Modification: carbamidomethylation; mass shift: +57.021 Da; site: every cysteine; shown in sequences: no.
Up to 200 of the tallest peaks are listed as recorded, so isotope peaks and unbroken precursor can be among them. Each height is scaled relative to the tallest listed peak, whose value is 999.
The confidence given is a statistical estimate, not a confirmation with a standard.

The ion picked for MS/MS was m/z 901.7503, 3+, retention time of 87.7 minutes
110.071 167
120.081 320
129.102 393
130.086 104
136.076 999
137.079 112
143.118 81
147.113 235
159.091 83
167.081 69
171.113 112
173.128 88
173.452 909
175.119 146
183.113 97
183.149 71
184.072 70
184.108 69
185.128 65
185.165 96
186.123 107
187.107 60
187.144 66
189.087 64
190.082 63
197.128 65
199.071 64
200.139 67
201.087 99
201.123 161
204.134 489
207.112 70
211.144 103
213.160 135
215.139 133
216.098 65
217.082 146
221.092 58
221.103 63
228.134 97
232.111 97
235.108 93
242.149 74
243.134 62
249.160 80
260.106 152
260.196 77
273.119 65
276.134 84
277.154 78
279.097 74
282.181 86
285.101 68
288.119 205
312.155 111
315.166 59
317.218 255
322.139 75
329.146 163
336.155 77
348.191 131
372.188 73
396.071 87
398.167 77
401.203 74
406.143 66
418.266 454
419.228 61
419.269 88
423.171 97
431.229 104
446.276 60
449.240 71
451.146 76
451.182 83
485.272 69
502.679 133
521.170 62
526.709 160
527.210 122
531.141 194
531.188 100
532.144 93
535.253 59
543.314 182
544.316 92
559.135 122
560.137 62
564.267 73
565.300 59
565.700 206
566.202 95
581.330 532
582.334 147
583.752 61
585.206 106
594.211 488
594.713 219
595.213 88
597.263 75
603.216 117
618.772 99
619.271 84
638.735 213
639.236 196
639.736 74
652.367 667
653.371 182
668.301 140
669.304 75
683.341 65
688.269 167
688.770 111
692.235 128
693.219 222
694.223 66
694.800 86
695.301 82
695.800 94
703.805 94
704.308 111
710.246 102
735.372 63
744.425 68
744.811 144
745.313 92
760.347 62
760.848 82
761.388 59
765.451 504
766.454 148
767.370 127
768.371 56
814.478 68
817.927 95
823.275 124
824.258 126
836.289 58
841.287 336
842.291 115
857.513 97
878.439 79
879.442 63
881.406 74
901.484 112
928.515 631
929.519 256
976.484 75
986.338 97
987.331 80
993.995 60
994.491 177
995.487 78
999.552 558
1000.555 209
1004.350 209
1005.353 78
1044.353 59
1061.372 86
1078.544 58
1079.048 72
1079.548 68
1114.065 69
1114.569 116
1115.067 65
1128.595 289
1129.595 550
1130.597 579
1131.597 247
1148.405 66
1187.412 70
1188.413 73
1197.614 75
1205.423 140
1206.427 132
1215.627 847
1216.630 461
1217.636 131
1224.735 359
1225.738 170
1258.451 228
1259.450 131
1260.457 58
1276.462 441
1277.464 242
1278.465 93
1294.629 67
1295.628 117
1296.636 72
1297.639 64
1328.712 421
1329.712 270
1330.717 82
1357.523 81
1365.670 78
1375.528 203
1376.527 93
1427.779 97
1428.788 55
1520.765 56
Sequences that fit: {"QMYDGDMYGSGAVLSEAYIAYTIGK": "99%"}
Modifications: none
Molecular formula: C120H179N27O40S2
Calculated monoisotopic mass: 2702.2244 Da
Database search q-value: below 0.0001
Precursor neutral mass: 2702.229 Da
Annotation:
* 136.08 = imm. Y
* 1215.63 = y11
* 652.37 = y6
* 928.52 = y8
* 999.55 = y9
* 581.33 = y5
* 765.45 = y7
* 204.13 = y2
* 1216.63 = y11 13C
* 418.27 = y4
* 1276.46 = b12
* 1328.71 = y12
* 129.10 = y1-H2O
* 841.29 = b7
* 1128.60 = y10
* 1329.71 = y12 13C
* 929.52 = y8 13C
* 317.22 = y3
* 1277.46 = b12 13C
* 147.11 = y1
* 1258.45 = b12-H2O
* 693.22 = b6-NH3
* 1000.56 = y9 13C
* 1004.35 = b8
* 288.12 = int(SEA)
* 1375.53 = b13
* 653.37 = y6 13C
* 201.12 = y4-NH3²⁺
* 260.11 = b2
* 766.45 = y7 13C
* 582.33 = y5 13C
* 217.08 = int(SE)
* 1205.42 = b11
* 213.16 = int(VL)
* 215.14 = int(TI)
* 1206.43 = b11 13C
* 348.19 = int(AYI)
* 1217.64 = y11 13C2
* 1259.45 = b12-H2O 13C
* 692.24 = b6-H2O
* 824.26 = b7-NH3
* 823.28 = b7-H2O
* 842.29 = b7 13C
* 137.08 = imm. Y 13C
* 171.11 = int(AV)
* 186.12 = y2-H2O
* 130.09 = y1-NH3
* 710.25 = b6
* 201.09 = int(EA)
* 232.11 = a2
* 986.34 = b8-H2O
* 423.17 = b3
* 1427.78 = y13
* 228.13 = int(GAV)
* 185.17 = int(VL-CO)
* 1376.53 = b13 13C
* 1278.47 = b12 13C2
* 235.11 = int(AY)
* 419.27 = y4 13C
* 1061.37 = b9
* 451.18 = int(SEAY)
* 1330.72 = y12 13C2
* 143.12 = int(AV-CO)
* 1357.52 = b13-H2O
* 249.16 = int(YI-CO)
* 277.15 = int(YI)
* 1005.35 = b8 13C
* 336.16 = int(AYT)
* 451.15 = int(YDGD)
* 1197.61 = y11-H2O
* 279.10 = int(YD)
* 401.20 = int(LSEA)
* 1188.41 = b11-H2O 13C
* 449.24 = int(IAYT)
* 207.11 = int(AY-CO)
* 1187.41 = b11-H2O
* 694.22 = b6-NH3 13C
* 187.14 = int(TI-CO)
* 406.14 = b3-NH3
* 1148.41 = b10
* 185.13 = int(IA)
* 216.10 = int(SGA)
* 197.13 = int(TI-H2O)
* 273.12 = int(GSGA)
* 189.09 = int(SE-CO)
* 199.07 = int(SE-H2O)
* 521.17 = b4-NH3
* 419.23 = int(AYIA)
* 187.11 = y2-NH3
* 1044.35 = b9-NH3
* 315.17 = int(SGAV)
* 1260.46 = b12-H2O 13C2
* 221.09 = int(YG)
* 1428.79 = y13 13C

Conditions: Organisms in this study: Sulfurospirillum multivorans and Sulfurospirillum cavolei NBRC 109482. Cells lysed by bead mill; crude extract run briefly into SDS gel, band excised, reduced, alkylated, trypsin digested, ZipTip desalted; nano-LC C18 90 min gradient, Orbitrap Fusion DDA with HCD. Conditions of this sample: material: cells; extract: crude extract, short SDS gel cleanup. Digestion was done with trypsin. Acquisition: HCD on Orbitrap Fusion.